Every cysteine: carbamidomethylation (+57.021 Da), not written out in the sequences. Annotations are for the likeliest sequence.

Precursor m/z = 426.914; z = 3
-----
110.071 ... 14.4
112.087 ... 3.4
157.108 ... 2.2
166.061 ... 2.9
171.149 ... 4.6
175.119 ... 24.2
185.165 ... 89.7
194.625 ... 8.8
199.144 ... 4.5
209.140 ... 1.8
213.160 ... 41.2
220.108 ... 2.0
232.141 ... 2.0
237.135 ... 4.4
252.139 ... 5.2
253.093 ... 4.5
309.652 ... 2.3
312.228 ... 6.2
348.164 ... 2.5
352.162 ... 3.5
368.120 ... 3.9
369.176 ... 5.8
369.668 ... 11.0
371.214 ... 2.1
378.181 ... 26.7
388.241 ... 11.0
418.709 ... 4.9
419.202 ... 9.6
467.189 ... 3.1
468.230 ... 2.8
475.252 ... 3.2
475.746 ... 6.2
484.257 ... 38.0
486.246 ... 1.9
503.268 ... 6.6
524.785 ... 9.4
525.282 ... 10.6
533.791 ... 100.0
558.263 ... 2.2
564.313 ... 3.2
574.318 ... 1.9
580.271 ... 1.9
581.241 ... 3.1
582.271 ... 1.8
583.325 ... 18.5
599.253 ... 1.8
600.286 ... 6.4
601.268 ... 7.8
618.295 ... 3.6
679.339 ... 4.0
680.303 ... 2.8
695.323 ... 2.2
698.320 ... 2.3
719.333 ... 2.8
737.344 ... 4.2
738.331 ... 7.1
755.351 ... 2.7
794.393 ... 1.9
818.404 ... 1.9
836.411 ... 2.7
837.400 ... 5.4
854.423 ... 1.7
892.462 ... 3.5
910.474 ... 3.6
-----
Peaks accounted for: 175.119 = y1; 388.241 = y3; 194.625 = y3++; 503.268 = y4; 252.139 = y4++; 618.295 = y5; 309.652 = y5++; 755.351 = y6; 378.181 = y6++; 854.423 = y7; 484.257 = y8++; 533.791 = y9++; 583.325 = y10++; 213.160 = b2; 312.228 = b3; 157.108 = y1-H2O; 371.214 = y3-NH3; 486.246 = y4-NH3; 600.286 = y5-H2O; 601.268 = y5-NH3; 737.344 = y6-H2O; 738.331 = y6-NH3; 369.176 = y6-H2O++; 369.668 = y6-NH3++; 836.411 = y7-H2O; 837.400 = y7-NH3; 418.709 = y7-H2O++; 419.202 = y7-NH3++; 475.252 = y8-H2O++; 475.746 = y8-NH3++; 524.785 = y9-H2O++; 525.282 = y9-NH3++; 574.318 = y10-H2O++; 185.165 = a2; 171.149 = int VV-CO; 199.144 = int VV; 209.140 = int VH-CO; 237.135 = int VH; 253.093 = int HD; 352.162 = int VHD; 368.120 = int HDD; 467.189 = int VHDD; 110.071 = immonium H; 112.087 = immonium R-NH3
Putative IDs:
1. LVVIVHDDGRR - very high
Mods: none
Formula: C55H95N19O16
Calculated mass: 1277.7204 Da
Cleavages seen: 9 of 10
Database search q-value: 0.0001
From protein: Potassium:proton antiporter (GQ588_08725, A0A857DH99)
Organism: Dehalobacter restrictus
Residues the ladder does not order: G9-R10

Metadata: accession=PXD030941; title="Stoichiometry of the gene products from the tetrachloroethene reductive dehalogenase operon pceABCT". The biological material was derived from Dehalobacter restrictus. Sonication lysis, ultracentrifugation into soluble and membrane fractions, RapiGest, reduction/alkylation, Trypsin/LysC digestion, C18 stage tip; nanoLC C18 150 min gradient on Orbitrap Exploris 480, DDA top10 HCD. Cleavage enzyme: trypsin. The measurements used Orbitrap Exploris 480 as the mass spectrometer and HCD for fragmentation.